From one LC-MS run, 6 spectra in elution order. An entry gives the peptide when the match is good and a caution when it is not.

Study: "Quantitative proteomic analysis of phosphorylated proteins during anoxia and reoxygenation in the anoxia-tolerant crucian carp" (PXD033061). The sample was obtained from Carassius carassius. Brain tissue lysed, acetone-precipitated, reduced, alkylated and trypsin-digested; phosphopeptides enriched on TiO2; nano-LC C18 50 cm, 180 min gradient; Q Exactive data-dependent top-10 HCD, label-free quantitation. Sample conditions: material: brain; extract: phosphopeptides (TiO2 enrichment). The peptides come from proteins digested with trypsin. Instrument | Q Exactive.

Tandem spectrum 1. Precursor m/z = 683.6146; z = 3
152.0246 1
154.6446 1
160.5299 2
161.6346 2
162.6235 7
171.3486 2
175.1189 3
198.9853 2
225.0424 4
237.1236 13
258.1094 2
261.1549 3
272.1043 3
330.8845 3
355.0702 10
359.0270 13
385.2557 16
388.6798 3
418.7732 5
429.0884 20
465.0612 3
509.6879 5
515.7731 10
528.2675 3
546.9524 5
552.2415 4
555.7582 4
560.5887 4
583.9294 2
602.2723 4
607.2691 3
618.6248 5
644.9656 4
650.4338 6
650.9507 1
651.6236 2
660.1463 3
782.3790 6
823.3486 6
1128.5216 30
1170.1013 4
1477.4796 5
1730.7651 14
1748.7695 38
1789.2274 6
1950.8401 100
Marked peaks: 175.1189 y1 | 385.2557 y3 | 388.6798 y6++ | 1128.5216 y10 | 560.5887 y15+++ | 509.6879 b9++ | 515.7731 y10-H3PO4++ | 555.7582 y10-H2O++ | 1748.7695 y16-H3PO4 | 272.1043 b3-H3PO4 | 607.2691 b6-H3PO4 | 650.9507 p-H3PO4+++ | 552.2415 int PTHSE
Top hit: MAS[Phospho]PTHSEPPSASHS[Phospho]PLR
Certainty: 0.60
Competing matches: MAS[Phospho]PTHSEPPSAS[Phospho]HSPLR (0.15)
Localization is not certain.
Measured neutral mass: 2047.822 Da

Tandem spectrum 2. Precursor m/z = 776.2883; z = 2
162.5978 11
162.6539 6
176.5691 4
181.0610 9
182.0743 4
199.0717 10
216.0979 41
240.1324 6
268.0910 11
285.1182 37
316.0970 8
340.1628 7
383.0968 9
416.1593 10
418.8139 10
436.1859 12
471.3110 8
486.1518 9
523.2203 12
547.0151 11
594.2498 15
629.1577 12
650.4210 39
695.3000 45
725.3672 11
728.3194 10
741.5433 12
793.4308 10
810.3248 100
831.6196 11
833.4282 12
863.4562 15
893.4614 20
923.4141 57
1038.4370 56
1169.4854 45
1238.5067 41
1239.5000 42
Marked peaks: 436.1859 y3 | 523.2203 y4 | 594.2498 y5 | 695.3000 y6 | 810.3248 y7 | 923.4141 y8 | 1038.4370 y9 | 1169.4854 y10 | 216.0979 b2 | 383.0968 b3 | 629.1577 b5 | 1238.5067 y11-H3PO4 | 199.0717 b2-NH3 | 285.1182 b3-H3PO4 | 416.1593 b4-H3PO4 | 1239.5000 y11-H3PO4 M+1
Top hit: SQS[Phospho]MDIDTASC[Carbamidomethyl]EK
Certainty: 0.99
Backbone bonds with an ion: 9 of 12
Measured neutral mass: 1550.562 Da

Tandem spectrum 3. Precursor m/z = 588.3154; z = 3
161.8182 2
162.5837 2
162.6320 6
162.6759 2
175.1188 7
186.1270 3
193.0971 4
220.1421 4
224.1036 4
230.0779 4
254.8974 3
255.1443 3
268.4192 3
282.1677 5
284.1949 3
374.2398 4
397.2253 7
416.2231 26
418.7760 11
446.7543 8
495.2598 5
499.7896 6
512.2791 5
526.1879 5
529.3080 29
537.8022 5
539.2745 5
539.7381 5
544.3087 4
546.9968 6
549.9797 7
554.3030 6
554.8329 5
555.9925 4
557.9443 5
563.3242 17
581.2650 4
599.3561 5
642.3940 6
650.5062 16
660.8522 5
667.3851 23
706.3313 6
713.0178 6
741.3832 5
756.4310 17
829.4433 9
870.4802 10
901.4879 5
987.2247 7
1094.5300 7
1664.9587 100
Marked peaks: 175.1188 y1 | 416.2231 y4 | 529.3080 y5 | 642.3940 y6 | 756.4310 y7 | 870.4802 y8 | 499.7896 y9++ | 186.1270 b3++ | 255.1443 y2-NH3 | 512.2791 y5-NH3 | 554.3030 b5-H3PO4 | 667.3851 b6-H3PO4 | 284.1949 int LLG
Top hit: TRLNS[Phospho]LKNNLLGSPR
Certainty: 0.55
Competing matches: T[Phospho]RLNSLKNNLLGSPR (0.45)
Localization is not certain.
Measured neutral mass: 1761.924 Da

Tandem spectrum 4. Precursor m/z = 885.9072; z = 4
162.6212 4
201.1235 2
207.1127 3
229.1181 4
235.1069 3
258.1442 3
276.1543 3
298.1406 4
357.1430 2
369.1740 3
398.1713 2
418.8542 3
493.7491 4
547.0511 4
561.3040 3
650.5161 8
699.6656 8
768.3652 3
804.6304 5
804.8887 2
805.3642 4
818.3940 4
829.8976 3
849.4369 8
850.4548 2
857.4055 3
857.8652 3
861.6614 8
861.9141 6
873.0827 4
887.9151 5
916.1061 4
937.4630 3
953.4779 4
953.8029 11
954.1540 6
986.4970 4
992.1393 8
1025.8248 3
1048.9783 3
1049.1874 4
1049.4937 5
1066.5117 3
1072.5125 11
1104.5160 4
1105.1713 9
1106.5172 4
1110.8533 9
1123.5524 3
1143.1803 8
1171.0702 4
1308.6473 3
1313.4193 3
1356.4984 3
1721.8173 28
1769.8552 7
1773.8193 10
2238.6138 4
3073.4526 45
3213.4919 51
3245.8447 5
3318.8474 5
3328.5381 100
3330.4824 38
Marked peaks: 276.1543 y2 | 849.4369 y7 | 986.4970 y8 | 493.7491 y8++ | 1123.5524 y9 | 829.8976 y13++ | 1773.8193 y14 | 1048.9783 y17++ | 699.6656 y17+++ | 1106.5172 y18++ | 818.3940 y20+++ | 1308.6473 y21++ | 953.4779 y23+++ | 1049.1874 y26+++ | 1143.1803 y28+++ | 229.1181 b2 | 258.1442 y2-H2O | 298.1406 b3-H3PO4 | 369.1740 b4-H3PO4 | 201.1235 a2
Top hit: IDS[Phospho]ATDLEYLKDSHVDQLYMHHMETLVEK
Certainty: 0.45
Competing matches: IDSATDLEY[Phospho]LKDSHVDQLYMHHMETLVEK (0.35); IDSAT[Phospho]DLEYLKDSHVDQLYMHHMETLVEK (0.15)
Localization is not certain.
Measured neutral mass: 3539.600 Da

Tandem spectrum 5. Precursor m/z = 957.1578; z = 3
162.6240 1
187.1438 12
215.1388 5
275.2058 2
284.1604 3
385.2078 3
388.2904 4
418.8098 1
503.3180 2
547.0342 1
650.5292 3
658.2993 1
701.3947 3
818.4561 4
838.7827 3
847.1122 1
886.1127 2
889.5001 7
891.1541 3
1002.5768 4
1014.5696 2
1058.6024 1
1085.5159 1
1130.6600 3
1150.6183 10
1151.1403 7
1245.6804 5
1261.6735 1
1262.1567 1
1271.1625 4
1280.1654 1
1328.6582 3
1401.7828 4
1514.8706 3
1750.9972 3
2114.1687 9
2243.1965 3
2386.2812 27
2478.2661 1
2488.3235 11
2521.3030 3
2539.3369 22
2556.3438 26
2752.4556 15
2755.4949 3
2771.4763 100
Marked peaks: 275.2058 y2 | 388.2904 y3 | 503.3180 y4 | 818.4561 y7 | 889.5001 y8 | 1002.5768 y9 | 1130.6600 y10 | 1245.6804 y11 | 1401.7828 y13 | 701.3947 y13++ | 1514.8706 y14 | 1750.9972 y16 | 2114.1687 y19 | 2243.1965 y20 | 1150.6183 y21++ | 2488.3235 y23 | 215.1388 b2 | 284.1604 b3-H3PO4 | 385.2078 b4-H3PO4 | 658.2993 b7-H3PO4 | 187.1438 a2
Top hit: TLS[Phospho]TSGESLYHVLGVDKLATVDDIKK
Certainty: 0.65
Competing matches: TLSTS[Phospho]GESLYHVLGVDKLATVDDIKK (0.20); TLST[Phospho]SGESLYHVLGVDKLATVDDIKK (0.10)
Localization is not certain.
Measured neutral mass: 2868.452 Da

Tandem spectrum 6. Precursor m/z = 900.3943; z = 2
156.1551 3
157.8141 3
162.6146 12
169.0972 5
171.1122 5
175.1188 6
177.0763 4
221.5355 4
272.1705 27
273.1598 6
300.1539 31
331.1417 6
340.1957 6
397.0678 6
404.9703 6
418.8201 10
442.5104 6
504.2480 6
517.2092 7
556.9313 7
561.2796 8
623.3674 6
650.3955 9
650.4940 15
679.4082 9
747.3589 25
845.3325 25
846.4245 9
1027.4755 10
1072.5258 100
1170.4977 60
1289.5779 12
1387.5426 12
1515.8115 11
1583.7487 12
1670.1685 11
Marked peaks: 175.1188 y1 | 272.1705 y2 | 845.3325 y6 | 1170.4977 y9 | 1387.5426 y11 | 171.1122 b2 | 300.1539 b3 | 561.2796 y5-H3PO4 | 747.3589 y6-H3PO4 | 846.4245 y7-H3PO4 | 1072.5258 y9-H3PO4 | 1289.5779 y11-H3PO4 | 331.1417 int LGC[Carbamidomethyl]
Top hit: IGELGC[Carbamidomethyl]PEVWGYS[Phospho]PR
Certainty: 0.99
Backbone bonds with an ion: 7 of 14
Measured neutral mass: 1798.774 Da